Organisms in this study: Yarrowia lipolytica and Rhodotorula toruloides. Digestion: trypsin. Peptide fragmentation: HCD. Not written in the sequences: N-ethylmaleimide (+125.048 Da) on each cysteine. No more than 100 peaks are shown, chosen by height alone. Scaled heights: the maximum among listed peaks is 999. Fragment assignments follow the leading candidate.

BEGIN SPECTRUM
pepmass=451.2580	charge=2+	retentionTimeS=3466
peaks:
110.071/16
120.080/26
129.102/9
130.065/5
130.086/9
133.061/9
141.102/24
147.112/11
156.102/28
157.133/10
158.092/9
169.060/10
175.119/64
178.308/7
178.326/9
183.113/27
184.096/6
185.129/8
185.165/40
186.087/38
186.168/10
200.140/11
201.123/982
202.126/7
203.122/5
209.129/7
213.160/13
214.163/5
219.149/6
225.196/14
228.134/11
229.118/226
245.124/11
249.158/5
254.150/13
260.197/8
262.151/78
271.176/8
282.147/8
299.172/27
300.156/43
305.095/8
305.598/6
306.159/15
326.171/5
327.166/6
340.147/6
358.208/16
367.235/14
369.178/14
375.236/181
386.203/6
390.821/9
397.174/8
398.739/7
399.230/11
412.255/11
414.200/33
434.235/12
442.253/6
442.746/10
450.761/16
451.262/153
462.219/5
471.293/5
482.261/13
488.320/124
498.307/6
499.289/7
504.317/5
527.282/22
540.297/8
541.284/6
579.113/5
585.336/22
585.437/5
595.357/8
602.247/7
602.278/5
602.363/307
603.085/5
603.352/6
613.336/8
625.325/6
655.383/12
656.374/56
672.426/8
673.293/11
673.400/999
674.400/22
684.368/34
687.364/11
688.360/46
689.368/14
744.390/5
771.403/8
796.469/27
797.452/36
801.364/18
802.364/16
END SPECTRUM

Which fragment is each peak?
157.133 IA-CO internal | 158.092 y1-NH3 | 175.119 y1 | 185.129 IA internal | 186.087 AN internal | 200.140 NI-CO internal | 201.123 a2 | 202.126 a2 isotope | 228.134 NI internal | 229.118 b2 | 245.124 y2-NH3 | 262.151 y2 | 282.147 b3-H2O | 299.172 IAN internal | 300.156 b3 | 358.208 y3-NH3 | 375.236 y3 | 386.203 a4 | 397.174 b4-NH3 | 412.255 IANI internal | 414.200 b4 | 442.253 parent-H2O²⁺ | 442.746 parent-NH3²⁺ | 451.262 parent²⁺ | 471.293 y4-NH3 | 488.320 y4 | 499.289 a5 | 527.282 b5 | 585.336 y5-NH3 | 602.363 y5 | 656.374 y6-NH3 | 673.400 y6 | 674.400 y6 isotope

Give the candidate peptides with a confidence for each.
DIANILSR - very high, 99%

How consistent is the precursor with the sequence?
The theoretical value, m/z 451.2587, yields a relative error of -1.6 ppm.

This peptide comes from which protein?
Uncharacterized protein (AAT19DRAFT_14817, A0A2T0A8X5, Rhodotorula toruloides), residues 324 to 331 (not unique: other genes encoding it, 1).

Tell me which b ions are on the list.
b2, b3, b4 and b5.